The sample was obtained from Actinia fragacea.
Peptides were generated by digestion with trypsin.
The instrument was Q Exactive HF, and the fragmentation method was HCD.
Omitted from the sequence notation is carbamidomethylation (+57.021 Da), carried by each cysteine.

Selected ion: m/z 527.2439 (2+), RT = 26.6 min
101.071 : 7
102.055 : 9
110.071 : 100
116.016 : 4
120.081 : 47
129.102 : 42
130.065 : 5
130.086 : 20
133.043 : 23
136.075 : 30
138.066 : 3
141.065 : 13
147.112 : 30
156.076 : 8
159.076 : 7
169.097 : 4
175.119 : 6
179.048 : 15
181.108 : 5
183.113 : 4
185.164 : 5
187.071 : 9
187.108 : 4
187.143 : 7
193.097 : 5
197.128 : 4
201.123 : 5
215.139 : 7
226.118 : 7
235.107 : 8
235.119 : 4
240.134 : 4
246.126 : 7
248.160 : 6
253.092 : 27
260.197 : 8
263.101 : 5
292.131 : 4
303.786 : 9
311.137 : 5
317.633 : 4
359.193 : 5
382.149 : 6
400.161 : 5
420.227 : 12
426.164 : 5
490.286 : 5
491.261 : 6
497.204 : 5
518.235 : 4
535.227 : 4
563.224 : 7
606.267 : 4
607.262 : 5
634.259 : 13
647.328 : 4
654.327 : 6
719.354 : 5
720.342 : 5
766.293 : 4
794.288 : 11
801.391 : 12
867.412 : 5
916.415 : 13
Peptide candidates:
1. HDFYACLK (99%)
Monoisotopic mass: 1052.4750 Da | Error: -1.6 ppm | Explained intensity: 69% | Cleavages seen: 7 of 7 | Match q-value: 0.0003 | Protein: Uncharacterized protein LOC116308546 (LOC116308546, A0A6P8JEN2) | Location: 171-178 | Observed mass: 1052.473 Da | Order taken from the database: none
Assigned peaks:
- 147.11: y1
- 260.20: y2
- 420.23: y3
- 491.26: y4
- 654.33: y5
- 801.39: y6
- 916.42: y7
- 253.09: b2
- 400.16: b3
- 563.22: b4
- 634.26: b5
- 317.63: b5++
- 794.29: b6
- 129.10: y1-H2O
- 130.09: y1-NH3
- 382.15: b3-H2O
- 535.23: a4
- 606.27: a5
- 766.29: a6
- 518.24: precursor-H2O++
- 235.11: int(YA)
- 263.10: int(DF)
- 311.14: int(FY)
- 426.16: int(DFY)
- 497.20: int(DFYA)
- 110.07: immonium H
- 120.08: immonium F
- 133.04: immonium C(cam)
- 136.08: immonium Y